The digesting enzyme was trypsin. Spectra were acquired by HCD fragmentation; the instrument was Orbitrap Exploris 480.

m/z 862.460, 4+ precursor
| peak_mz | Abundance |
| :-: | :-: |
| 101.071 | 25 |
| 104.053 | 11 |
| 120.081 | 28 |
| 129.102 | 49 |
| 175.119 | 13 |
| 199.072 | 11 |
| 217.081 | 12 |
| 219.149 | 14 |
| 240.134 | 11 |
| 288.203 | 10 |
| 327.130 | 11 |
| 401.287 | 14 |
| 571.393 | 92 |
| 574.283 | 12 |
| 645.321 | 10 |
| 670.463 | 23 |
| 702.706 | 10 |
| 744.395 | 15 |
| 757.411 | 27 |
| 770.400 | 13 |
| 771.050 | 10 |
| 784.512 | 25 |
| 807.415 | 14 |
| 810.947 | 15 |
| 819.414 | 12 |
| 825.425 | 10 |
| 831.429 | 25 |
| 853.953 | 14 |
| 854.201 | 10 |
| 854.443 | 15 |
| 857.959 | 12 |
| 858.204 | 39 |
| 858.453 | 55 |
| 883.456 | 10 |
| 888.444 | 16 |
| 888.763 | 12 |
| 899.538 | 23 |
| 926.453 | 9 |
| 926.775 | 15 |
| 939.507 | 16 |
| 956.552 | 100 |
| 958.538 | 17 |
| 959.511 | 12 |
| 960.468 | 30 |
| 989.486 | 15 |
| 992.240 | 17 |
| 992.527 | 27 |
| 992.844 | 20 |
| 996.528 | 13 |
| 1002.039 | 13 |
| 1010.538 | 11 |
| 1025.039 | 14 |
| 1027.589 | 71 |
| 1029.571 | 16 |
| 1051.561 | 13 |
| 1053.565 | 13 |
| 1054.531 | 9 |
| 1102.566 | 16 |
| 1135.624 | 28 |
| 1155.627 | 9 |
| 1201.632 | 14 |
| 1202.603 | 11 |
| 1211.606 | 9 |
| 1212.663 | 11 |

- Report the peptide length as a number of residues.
  Residue count: 31.

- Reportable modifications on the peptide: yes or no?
  None.

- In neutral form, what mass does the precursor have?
  Computed: 3445.811 Da. Method: (m/z − 1.00728) × 4.

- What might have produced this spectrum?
  DTQKTAVTDIEMFRKLLDEGQAGDNVGLLLR
ID confidence: 0.90

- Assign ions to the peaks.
  - 101.071: immonium Q
- 104.053: immonium M
- 120.081: immonium F
- 175.119: y(1)
- 199.072: b(2)-H2O
- 217.081: b(2)
- 288.203: y(2)
- 327.130: b(3)-H2O
- 401.287: y(3)
- 571.393: y(5)
- 574.283: b(5)
- 645.321: b(6)
- 670.463: y(6)
- 702.706: b(18)+++
- 744.395: b(7)
- 784.512: y(7)
- 807.415: b(21)+++
- 857.959: parent-H2O++++
- 858.204: parent-NH3++++
- 858.453: parent-NH3++++ isotope
- 888.444: b(24)+++
- 899.538: y(8)
- 926.453: b(25)+++
- 939.507: b(16)++
- 956.552: y(9)
- 960.468: b(9)
- 1027.589: y(10)
- 1053.565: b(18)++
- 1155.627: y(11)
- 1202.603: b(11)
- 1212.663: y(12)

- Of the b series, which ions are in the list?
  b2, b5, b6, b7, b9, b11, b16, b18, b21, b24 and b25.

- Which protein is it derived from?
  Elongation factor Tu (tuf, B2UQY9), residues 250 to 280.

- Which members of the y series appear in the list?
  y1, y2, y3, y5, y6, y7, y8, y9, y10, y11 and y12.